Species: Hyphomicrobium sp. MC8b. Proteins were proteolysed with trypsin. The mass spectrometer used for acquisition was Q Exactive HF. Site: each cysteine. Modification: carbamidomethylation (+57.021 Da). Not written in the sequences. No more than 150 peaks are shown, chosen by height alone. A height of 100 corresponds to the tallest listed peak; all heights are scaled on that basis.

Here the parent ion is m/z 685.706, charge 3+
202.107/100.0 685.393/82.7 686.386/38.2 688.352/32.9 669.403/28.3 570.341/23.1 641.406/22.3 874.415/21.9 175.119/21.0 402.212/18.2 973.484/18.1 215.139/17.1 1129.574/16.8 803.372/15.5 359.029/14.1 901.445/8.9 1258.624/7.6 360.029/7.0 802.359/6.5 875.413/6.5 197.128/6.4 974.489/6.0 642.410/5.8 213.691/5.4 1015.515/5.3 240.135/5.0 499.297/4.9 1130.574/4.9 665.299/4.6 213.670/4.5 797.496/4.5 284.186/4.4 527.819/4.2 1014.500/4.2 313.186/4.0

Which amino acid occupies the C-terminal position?
Arginine (R)

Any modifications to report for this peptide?
Modifications to report: none.

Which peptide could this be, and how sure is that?
#1 RTAAVAVKEGVVADYVHNR [almost certain]

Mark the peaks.
688.35 is y5; 669.40 is b7; 641.41 is a7; 874.42 is y7; 175.12 is y1; 973.48 is y8; 1129.57 is y10; 803.37 is y6; 1258.62 is y11; 875.41 is y7 isotope; 974.49 is y8 isotope; 642.41 is a7 isotope; 499.30 is b5; 1130.57 is y10 isotope; 797.50 is b8; 313.19 is int. AAVA

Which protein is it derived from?
Elongation factor Ts (tsf, A0A1I7NFY4, Hyphomicrobium facile), residues 141 to 159.

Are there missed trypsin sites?
Count: 2. Location: after R1 and K8.

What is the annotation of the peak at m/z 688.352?
m/z: 688.352 | Ion: y5 | Description: the last 5 residues (YVHNR), charge 1+